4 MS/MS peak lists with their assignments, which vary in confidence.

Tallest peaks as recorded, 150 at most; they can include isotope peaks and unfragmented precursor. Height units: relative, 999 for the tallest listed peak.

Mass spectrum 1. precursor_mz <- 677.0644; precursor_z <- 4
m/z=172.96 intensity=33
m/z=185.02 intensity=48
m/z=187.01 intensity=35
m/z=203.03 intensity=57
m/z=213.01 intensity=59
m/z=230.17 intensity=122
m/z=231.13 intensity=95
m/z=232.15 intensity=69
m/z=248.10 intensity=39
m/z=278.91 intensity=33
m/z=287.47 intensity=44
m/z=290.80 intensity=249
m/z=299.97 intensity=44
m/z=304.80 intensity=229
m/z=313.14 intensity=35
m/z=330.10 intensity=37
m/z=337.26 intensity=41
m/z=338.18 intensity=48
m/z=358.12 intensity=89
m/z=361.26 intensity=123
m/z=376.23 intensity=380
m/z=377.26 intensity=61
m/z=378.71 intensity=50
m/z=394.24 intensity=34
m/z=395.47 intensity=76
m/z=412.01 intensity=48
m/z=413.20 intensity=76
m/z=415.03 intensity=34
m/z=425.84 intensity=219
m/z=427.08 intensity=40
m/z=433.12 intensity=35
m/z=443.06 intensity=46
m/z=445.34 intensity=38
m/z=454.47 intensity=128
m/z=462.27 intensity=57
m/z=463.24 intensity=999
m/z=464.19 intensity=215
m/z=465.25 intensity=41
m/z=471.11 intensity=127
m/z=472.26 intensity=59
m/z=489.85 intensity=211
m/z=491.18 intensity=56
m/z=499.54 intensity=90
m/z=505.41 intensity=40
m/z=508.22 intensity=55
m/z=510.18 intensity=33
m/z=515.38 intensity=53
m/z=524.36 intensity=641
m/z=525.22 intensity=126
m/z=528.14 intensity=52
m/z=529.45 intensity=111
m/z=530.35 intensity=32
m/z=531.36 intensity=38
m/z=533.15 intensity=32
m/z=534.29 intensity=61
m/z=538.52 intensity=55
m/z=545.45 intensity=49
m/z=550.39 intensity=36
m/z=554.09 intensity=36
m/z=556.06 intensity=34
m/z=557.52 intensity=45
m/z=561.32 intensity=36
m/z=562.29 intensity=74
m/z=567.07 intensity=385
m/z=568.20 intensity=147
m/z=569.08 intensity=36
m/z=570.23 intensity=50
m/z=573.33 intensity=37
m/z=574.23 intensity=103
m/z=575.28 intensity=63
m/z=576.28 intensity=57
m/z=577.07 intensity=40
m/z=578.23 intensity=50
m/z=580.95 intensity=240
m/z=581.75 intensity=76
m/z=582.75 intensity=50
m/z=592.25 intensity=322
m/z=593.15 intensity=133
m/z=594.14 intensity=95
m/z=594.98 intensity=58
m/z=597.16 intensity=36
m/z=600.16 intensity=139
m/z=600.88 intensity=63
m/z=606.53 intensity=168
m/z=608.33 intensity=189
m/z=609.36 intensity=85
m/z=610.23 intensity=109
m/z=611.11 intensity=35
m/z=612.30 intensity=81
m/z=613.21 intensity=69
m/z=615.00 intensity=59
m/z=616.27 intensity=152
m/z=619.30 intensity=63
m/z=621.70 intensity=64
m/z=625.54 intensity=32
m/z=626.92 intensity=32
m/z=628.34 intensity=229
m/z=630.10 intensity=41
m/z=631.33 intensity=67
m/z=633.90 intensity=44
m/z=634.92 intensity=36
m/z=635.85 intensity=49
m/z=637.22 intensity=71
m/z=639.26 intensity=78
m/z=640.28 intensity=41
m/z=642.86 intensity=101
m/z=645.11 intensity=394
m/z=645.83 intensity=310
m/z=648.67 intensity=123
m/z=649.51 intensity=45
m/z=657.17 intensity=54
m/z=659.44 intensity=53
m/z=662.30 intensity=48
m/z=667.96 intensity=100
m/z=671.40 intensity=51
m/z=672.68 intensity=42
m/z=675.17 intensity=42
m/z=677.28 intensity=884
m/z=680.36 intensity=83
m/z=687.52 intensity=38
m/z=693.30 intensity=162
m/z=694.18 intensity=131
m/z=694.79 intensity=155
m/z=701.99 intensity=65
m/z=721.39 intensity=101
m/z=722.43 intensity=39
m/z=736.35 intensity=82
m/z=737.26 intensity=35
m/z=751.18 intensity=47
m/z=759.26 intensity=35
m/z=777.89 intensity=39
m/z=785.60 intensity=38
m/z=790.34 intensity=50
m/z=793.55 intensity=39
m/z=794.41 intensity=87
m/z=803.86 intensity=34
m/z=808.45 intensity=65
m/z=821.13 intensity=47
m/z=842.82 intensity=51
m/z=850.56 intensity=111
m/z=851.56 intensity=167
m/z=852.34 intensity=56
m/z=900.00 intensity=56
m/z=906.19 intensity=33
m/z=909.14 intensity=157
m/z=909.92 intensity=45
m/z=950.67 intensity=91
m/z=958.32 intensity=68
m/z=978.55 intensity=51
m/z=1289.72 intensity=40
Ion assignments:
y1 +K(tmt): 376.23
y2 +S: 463.24
y3 +E: 592.25
y4 +T: 693.30
y5 +D: 808.45
b1 +(tmt)-Q: 358.12
b2 +L: 471.11
b3 +H: 608.33
b3 2+: 304.80
b4 +L: 721.39
b4 2+: 361.26
b5 +E: 850.56
b5 2+: 425.84
b6 2+ +G: 454.47
b7 +A: 978.55
b7 2+: 489.85
b10 2+ +S(ph)LE: 694.79
y3-H2O: 574.23
y5-H2O: 790.34
b8-H3PO4 2+: 524.36
b9-H3PO4 2+: 580.95
b10-H3PO4: 1289.72
b10-H3PO4 2+: 645.11
b11-H3PO4 2+: 701.99
b13-H3PO4 2+: 842.82
y1 13C: 377.26
y2 13C: 464.19
y3 13C: 593.15
b3 13C: 609.36
b4 13C: 722.43
Candidate: (tmt)-QLHLEGAS(ph)LELS(ph)DDDTESK(tmt)
Match confidence: probable
Other contenders: (tmt)-QLHLEGAS(ph)LELSDDDT(ph)ESK(tmt) - outside chance
Mods: a TMT 6/10/11-plex tag on the N-terminus, phosphorylation on S8, phosphorylation on S12 and a TMT 6/10/11-plex tag on K19; Theoretical neutral mass: 2704.2287 Da; Mass error: -0.1 ppm; Residues the ladder does not order: S8-E10, L11-D14

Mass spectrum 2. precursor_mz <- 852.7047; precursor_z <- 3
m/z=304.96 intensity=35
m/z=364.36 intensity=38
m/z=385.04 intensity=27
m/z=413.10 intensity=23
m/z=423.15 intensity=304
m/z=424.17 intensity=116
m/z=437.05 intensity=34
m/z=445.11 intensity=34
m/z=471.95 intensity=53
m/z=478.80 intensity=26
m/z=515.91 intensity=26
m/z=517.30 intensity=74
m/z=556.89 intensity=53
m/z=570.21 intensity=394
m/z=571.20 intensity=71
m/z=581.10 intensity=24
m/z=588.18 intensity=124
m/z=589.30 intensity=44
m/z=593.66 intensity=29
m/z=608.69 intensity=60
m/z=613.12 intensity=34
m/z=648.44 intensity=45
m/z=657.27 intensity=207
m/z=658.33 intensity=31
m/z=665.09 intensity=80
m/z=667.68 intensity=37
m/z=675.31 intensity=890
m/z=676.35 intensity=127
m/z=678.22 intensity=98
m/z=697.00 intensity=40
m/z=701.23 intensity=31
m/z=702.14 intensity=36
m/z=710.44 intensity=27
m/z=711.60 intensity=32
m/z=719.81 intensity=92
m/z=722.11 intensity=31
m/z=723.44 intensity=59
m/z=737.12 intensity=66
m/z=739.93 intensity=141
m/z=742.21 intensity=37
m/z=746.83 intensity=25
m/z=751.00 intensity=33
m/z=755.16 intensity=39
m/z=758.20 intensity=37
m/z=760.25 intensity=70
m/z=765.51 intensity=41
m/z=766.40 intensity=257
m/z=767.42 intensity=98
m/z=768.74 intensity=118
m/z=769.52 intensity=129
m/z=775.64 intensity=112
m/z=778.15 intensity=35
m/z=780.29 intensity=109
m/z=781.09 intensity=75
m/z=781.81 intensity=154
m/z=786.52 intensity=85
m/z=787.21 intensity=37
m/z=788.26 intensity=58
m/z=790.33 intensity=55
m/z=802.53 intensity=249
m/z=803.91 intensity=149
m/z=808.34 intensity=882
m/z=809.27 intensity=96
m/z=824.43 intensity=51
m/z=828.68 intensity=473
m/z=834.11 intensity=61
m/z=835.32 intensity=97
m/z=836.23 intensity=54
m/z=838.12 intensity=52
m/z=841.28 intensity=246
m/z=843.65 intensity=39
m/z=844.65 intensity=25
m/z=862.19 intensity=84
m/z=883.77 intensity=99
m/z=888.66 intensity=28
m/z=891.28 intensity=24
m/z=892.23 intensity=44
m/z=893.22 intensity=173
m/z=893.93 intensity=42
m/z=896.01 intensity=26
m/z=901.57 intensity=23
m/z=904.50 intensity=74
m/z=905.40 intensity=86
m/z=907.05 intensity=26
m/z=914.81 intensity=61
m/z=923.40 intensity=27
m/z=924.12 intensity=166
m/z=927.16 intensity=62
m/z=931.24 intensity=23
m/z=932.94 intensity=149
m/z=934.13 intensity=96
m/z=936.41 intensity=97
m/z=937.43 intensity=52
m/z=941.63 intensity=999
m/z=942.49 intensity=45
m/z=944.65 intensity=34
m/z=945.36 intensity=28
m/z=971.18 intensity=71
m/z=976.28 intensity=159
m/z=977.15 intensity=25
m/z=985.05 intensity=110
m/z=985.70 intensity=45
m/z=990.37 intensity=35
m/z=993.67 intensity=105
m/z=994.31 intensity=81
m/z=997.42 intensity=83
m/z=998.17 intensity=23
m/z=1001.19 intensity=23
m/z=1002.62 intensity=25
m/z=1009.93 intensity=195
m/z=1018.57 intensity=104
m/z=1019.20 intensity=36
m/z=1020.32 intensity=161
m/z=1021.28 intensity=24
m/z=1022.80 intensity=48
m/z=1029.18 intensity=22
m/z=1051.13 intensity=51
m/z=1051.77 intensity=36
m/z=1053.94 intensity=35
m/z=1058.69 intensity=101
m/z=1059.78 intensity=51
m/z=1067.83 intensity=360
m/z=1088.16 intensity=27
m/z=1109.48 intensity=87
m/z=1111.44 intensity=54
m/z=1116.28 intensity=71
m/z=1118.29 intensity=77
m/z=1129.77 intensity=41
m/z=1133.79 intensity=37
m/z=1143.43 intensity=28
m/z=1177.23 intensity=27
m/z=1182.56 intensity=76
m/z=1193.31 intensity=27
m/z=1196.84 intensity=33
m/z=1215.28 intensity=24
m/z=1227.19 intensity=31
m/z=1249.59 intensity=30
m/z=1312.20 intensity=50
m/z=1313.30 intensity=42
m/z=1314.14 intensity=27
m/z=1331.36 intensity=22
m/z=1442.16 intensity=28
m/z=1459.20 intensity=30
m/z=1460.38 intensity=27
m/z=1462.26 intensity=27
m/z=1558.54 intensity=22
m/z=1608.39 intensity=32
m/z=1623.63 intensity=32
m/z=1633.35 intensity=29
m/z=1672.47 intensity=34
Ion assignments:
y3 +TFR: 423.15
y4 +F: 570.21
y6 +PV: 766.40
y11: 1331.36
y13 2+ +NN: 780.29
y15 2+ +PQ: 893.22
y16 2+ +P: 941.63
b3 +(tmt)-GTE: 517.30
b4 +A: 588.18
b5 +S: 675.31
b8 +PPQ: 997.42
b9 +N: 1111.44
b13 2+: 768.74
b14 +S: 1623.63
b17 2+ +S(ph)PV: 993.67
b18 2+ +F: 1067.83
y15-H2O 2+: 883.77
b13-H3PO4 2+: 719.81
b18-H3PO4 2+: 1018.57
a7: 841.28
b5-H2O or y11-H2O 2+: 657.27
y7-H3PO4 or y14-H2O 2+: 835.32
y17 2+ or b17-H2O 2+: 985.05
y8 or y18 2+: 1020.32
y3 13C: 424.17
y4 13C: 571.20
b4 13C: 589.30
y6 13C: 767.42
Candidate: (tmt)-GTEASPPQNNS(ph)GSSS(ph)PVFTFR
Match confidence: probable
Mods: a TMT 6/10/11-plex tag on the N-terminus, phosphorylation on S11 and phosphorylation on S15; Theoretical neutral mass: 2555.0934 Da; Mass error: -0.4 ppm; Residues the ladder does not order: G1-E3, P7-Q8, S11-S13, P16-V17, T19-R21

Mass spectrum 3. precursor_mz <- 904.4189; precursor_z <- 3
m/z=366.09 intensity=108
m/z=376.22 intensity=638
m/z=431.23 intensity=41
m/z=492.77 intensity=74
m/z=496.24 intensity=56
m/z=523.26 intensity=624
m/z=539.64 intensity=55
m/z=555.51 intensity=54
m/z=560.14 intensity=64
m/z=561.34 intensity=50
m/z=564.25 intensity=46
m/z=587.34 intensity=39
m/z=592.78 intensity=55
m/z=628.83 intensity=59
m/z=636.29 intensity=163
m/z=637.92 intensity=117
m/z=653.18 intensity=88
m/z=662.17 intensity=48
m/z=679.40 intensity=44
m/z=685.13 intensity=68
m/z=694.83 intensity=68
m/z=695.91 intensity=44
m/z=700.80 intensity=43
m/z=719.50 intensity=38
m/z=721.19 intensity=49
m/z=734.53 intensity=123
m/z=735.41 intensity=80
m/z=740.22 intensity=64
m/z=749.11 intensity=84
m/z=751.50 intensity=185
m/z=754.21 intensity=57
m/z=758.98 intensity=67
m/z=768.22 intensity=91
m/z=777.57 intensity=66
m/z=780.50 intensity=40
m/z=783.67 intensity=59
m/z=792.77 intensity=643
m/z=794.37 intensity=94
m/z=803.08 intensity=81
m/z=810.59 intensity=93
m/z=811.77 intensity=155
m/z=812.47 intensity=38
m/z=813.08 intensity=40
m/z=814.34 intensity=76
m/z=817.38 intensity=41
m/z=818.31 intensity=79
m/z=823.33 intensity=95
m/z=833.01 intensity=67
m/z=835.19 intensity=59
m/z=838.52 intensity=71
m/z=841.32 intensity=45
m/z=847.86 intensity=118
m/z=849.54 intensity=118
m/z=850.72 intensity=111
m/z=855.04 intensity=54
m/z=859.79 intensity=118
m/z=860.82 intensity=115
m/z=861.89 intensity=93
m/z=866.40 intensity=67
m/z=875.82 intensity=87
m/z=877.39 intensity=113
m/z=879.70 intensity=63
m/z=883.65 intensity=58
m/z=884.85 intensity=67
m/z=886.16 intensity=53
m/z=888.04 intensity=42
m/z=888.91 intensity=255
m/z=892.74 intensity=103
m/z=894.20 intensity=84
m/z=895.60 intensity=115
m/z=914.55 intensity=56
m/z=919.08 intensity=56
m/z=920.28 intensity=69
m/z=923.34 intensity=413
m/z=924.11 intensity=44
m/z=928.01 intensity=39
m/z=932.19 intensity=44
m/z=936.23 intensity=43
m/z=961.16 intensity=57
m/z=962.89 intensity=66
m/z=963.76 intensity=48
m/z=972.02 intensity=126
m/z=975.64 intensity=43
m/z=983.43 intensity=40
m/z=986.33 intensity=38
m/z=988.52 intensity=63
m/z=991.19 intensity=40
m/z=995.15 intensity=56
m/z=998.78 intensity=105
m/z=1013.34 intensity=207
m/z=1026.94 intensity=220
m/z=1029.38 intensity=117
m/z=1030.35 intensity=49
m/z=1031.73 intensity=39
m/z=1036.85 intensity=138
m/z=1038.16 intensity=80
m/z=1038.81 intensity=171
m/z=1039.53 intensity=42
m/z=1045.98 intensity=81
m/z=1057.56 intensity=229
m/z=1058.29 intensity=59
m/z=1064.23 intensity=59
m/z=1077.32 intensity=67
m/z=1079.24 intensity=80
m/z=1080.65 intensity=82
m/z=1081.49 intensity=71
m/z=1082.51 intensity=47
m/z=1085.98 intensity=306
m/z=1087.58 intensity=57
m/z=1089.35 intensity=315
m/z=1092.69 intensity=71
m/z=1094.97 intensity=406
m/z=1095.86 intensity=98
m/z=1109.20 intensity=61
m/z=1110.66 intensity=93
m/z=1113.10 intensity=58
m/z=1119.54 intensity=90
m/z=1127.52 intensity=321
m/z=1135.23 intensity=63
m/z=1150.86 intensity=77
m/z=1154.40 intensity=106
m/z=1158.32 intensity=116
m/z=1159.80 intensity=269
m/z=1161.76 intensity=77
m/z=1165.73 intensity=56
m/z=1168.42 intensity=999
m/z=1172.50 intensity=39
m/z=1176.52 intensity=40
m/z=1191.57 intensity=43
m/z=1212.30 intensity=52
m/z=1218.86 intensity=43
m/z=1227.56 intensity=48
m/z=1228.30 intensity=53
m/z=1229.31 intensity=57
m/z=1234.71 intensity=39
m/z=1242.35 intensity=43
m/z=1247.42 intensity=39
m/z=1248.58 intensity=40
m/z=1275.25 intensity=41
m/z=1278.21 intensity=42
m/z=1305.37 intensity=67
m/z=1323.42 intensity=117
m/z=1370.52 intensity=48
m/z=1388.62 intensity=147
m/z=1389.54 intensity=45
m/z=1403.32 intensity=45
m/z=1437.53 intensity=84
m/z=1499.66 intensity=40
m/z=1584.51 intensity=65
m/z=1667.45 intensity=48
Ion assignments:
y1 +K(tmt): 376.22
y2 +F: 523.26
y3 +L: 636.29
y4 +D: 751.50
y5 +D: 866.40
y6 +F: 1013.34
y7 +N: 1127.52
y8 2+ +F: 637.92
y9 +N: 1388.62
y9 2+: 694.83
y10 2+ +F: 768.22
y11 2+ +S: 811.77
y12 2+ +Q: 875.82
y15 2+ +SFE: 1057.56
b5: 685.13
b8 +FEQ: 1089.35
b10 +SF: 1323.42
b11 +N: 1437.53
b12 +F: 1584.51
b12 2+: 792.77
b14 2+ +NF: 923.34
b16 2+ +DD: 1038.81
b17 2+ +L: 1094.97
b18 2+ +F: 1168.42
b9-H3PO4 2+: 539.64
b10-H2O 2+: 653.18
b15-H2O 2+: 972.02
b16-H2O 2+: 1029.38
b17-H3PO4 2+: 1045.98
b17-H2O 2+: 1085.98
b18-H3PO4 2+: 1119.54
y9 13C: 1389.54
Candidate: (tmt)-GS(ph)GSSFEQSFNFNFDDLFK(tmt)
Match confidence: uncertain
Other contenders: (tmt)-GSGS(ph)SFEQSFNFNFDDLFK(tmt) - uncertain; (tmt)-GSGSS(ph)FEQSFNFNFDDLFK(tmt) - outside chance

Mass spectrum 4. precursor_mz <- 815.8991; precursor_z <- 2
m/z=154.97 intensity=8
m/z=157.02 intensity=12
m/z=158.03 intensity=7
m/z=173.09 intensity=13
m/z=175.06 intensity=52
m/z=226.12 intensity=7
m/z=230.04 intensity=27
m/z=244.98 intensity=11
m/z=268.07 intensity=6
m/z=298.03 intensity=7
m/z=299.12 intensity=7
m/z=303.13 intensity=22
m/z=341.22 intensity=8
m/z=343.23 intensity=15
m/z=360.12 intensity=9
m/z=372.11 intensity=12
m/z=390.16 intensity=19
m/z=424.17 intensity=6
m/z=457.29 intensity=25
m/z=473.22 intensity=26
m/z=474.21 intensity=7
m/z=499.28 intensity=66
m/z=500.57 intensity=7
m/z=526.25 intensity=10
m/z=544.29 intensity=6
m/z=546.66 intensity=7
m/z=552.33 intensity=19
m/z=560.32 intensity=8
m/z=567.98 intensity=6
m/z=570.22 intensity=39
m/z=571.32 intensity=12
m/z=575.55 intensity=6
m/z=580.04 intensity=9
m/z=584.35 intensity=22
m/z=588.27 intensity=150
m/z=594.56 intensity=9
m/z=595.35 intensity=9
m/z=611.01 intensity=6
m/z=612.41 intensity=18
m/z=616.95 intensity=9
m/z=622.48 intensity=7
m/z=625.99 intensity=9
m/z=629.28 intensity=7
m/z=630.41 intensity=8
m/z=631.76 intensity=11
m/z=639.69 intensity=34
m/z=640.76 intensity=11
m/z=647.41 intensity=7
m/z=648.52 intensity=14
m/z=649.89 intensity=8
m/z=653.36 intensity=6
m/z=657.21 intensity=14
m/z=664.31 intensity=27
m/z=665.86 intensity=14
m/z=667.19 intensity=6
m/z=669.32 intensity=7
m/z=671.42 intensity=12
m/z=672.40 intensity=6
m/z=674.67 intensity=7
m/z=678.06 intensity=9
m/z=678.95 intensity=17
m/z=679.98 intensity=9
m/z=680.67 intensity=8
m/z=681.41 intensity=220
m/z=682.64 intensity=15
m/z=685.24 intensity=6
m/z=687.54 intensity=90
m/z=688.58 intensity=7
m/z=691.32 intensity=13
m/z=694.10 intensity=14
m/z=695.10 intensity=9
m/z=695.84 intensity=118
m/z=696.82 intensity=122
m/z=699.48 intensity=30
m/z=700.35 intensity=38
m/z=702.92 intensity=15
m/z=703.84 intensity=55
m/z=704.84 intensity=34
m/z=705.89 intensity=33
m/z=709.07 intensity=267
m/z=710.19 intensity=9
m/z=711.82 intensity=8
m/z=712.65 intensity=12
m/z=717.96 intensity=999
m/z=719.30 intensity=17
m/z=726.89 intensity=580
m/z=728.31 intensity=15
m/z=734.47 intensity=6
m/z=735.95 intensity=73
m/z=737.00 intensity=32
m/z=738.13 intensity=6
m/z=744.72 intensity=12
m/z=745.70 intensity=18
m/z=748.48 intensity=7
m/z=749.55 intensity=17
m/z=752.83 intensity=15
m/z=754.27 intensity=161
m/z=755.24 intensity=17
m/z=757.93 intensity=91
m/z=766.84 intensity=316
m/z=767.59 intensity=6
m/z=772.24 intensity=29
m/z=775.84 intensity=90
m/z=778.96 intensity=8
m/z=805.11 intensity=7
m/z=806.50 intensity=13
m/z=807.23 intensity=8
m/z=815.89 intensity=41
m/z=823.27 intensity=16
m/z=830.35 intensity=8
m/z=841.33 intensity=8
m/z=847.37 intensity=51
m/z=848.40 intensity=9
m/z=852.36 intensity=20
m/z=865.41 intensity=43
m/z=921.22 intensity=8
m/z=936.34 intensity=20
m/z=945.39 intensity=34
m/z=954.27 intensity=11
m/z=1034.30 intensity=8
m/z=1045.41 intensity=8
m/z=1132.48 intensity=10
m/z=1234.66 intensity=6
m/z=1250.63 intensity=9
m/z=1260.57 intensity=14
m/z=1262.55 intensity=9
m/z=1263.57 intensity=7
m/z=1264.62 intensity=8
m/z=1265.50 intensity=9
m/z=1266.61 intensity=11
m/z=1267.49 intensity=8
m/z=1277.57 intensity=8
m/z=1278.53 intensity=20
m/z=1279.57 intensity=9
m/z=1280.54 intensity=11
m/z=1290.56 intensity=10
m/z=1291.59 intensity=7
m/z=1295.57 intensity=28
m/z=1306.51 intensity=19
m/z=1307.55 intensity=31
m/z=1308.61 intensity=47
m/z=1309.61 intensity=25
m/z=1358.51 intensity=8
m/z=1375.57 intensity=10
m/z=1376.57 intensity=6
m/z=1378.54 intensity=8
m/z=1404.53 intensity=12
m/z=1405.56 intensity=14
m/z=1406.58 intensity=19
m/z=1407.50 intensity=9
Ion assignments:
y1 +R: 175.06
y2 +Q: 303.13
y5 +PTS: 588.27
b2 +(tmt)-LR: 499.28
y5-H2O: 570.22
y7-H3PO4: 754.27
b4-H3PO4: 681.41
b6-H3PO4: 945.39
a3: 584.35
prec-H3PO4 2+: 766.84
y5-H2O 13C: 571.32
y7-H3PO4 13C: 755.24
Candidate: (tmt)-LRLS(ph)PS(ph)PTSQR
Match confidence: probable
Mods: a TMT 6/10/11-plex tag on the N-terminus, phosphorylation on S4 and phosphorylation on S6; Theoretical neutral mass: 1629.7844 Da; Mass error: -0.4 ppm; Residues the ladder does not order: L1-R2, L3-S6, P7-S9

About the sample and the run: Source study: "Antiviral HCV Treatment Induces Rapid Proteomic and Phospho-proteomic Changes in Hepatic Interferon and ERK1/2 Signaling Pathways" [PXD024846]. The analysed material came from Homo sapiens. Data acquired on Orbitrap Fusion. Expect fragment mass errors of up to 0.5 m/z.